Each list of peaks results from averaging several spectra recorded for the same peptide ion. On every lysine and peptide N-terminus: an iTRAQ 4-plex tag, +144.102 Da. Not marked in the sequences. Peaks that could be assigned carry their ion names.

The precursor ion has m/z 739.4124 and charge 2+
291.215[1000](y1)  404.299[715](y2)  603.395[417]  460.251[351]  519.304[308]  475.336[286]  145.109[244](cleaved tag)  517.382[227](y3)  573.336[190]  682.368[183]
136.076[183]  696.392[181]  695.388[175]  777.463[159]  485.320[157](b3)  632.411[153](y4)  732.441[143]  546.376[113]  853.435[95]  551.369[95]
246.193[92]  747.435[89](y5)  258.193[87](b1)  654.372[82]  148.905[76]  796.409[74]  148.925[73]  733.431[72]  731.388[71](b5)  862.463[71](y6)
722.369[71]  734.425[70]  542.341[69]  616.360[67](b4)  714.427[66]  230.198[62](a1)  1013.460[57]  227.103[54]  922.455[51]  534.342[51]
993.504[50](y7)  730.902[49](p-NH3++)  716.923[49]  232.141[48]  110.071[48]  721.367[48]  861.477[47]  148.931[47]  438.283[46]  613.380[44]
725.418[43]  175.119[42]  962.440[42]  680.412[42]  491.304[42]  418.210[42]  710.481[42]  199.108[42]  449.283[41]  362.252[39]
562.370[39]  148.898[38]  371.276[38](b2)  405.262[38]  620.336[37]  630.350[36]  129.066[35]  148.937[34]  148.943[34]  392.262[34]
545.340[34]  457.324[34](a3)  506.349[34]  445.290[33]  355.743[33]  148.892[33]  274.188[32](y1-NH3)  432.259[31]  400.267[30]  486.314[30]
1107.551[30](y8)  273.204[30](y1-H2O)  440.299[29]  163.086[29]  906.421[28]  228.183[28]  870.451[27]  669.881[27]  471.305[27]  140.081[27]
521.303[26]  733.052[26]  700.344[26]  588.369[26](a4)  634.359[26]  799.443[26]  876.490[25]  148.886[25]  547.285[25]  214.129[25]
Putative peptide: IINMDDDIIK
Conf.: confident
Molecular formula: C59[13C]6H112N14[15N]2O20S
Backbone bonds with an ion: 9 of 9

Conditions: Sample source (organism): Plasmodium falciparum. For these spectra the fragmentation method was HCD.